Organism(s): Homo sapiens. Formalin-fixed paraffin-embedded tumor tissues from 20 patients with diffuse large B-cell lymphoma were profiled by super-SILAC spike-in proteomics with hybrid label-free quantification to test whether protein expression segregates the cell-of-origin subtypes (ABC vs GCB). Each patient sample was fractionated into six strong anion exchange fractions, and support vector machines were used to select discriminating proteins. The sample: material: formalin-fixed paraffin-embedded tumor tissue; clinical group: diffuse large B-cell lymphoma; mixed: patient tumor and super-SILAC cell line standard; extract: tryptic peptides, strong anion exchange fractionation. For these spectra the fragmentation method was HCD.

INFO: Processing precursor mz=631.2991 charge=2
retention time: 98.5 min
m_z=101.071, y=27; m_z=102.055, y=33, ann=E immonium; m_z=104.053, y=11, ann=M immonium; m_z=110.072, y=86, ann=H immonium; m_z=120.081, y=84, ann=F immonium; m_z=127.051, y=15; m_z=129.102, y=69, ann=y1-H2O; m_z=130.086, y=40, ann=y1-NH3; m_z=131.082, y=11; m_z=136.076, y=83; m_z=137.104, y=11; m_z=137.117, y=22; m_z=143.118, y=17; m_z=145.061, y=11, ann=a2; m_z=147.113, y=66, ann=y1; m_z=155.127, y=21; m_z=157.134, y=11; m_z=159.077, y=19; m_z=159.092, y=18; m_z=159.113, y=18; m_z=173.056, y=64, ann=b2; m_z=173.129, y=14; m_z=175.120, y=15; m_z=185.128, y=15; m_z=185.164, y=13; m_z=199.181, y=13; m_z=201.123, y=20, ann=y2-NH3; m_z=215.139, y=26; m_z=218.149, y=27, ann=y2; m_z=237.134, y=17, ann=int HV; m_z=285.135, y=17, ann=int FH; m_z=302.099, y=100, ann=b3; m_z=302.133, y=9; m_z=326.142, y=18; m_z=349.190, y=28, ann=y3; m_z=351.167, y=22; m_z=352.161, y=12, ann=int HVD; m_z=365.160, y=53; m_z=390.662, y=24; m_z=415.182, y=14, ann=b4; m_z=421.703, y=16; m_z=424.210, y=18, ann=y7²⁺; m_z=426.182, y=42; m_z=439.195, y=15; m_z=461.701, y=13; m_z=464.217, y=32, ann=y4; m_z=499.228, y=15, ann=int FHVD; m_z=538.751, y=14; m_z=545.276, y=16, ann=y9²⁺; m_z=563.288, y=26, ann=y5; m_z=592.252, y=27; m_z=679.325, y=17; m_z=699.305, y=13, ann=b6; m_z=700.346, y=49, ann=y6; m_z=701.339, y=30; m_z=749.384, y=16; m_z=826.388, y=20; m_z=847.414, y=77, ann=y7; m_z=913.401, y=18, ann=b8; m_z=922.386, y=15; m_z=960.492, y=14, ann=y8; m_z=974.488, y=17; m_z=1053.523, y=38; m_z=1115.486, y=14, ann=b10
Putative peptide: GDEIFHVDMAK [near certain, 99%]
PTMs: none
Share of listed intensity explained: 56%
Protein match: HLA class II histocompatibility antigen, DR alpha chain (HLA-DRA, P01903)
Residues the ladder does not order: G1-D2